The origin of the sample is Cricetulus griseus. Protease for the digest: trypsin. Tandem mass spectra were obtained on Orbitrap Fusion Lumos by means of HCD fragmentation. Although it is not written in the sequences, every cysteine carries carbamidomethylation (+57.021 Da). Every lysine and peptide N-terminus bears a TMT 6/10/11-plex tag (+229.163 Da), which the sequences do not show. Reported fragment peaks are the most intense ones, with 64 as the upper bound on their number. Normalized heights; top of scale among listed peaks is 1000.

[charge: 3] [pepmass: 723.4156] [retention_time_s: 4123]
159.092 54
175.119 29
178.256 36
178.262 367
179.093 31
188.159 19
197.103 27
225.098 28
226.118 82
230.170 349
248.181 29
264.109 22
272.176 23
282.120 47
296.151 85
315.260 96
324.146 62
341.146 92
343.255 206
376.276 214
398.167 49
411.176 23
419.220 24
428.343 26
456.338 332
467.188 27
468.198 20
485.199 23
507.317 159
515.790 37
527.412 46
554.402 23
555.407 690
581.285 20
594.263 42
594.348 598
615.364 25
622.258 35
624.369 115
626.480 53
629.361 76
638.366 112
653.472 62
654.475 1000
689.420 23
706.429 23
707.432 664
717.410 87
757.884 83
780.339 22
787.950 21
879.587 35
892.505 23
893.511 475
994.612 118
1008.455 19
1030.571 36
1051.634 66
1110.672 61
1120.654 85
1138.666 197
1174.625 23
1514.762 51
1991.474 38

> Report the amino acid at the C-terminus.
Residue: lysine (K).

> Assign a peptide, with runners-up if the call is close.
LLVVPQDGSHWLSMK
Estimated confidence: 0.99

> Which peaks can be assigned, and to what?
b4 (654.48); b3 (555.41); y4 (707.43); y3 (594.35); y5 (893.51); intact tag (230.17); b2 (456.34); y1 (376.28); b1 (343.26); b9 (1138.67); y2 (507.32); b7 (994.61); b10^2 (638.37); a1 (315.26); int. PQD (341.15); prec-18^3 (717.41); int. HW-28 (296.15); b9-18 (1120.65); y11^2 (757.88); int. PQ (226.12); b10-18^2 (629.36); b8 (1051.63); int. HW (324.15); a9 (1110.67); imm W (159.09); a4 (626.48); y11 (1514.76); int. PQDG (398.17); int. GSH (282.12); a3 (527.41); y6^2 (515.79); y6 (1030.57); int. PQDGSH (622.26); b6 (879.59); int. SH (225.10); int. SH-28 (197.10); a2 (428.34); y4-18 (689.42); int. PQDGS (485.20); y8 (1174.63); int. SHW (411.18); int. GSH-18 (264.11); b12^2 (787.95); int. GSHW (468.20)

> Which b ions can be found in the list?
b1, b2, b3, b4, b6, b7, b8, b9, b10 and b12.